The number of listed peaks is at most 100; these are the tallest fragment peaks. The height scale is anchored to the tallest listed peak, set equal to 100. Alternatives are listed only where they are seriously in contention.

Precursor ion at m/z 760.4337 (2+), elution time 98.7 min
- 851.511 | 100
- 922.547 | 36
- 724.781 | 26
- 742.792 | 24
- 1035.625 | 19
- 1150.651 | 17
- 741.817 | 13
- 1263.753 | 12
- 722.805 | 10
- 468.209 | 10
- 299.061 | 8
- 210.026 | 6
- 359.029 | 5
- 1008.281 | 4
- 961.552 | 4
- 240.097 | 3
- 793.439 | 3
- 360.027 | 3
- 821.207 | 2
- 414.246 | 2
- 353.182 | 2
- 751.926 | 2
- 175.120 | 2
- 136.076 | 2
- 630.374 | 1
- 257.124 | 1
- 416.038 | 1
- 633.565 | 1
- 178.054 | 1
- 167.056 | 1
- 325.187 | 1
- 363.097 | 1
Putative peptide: QQLDLAPAGVLPAAR
How sure: 99%
Calculated monoisotopic mass: 1518.8518 Da
Cleavages seen: 7 of 14
Measured neutral mass: 1518.853 Da
Identified fragments:
y1 175.12
b2-NH3 240.10
b2 257.12
int PAGV 325.19
b3-NH3 353.18
y4 414.25
b4-NH3 468.21
precursor-NH3 2+ 751.93
y9 851.51
y10 922.55
y11 1035.63
y12 1150.65
y13 1263.75

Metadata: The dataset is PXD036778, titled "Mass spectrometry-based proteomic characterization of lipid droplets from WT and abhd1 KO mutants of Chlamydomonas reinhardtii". The biological source of the sample is Chlamydomonas reinhardtii. The protease here was trypsin. The data come from Q Exactive HF.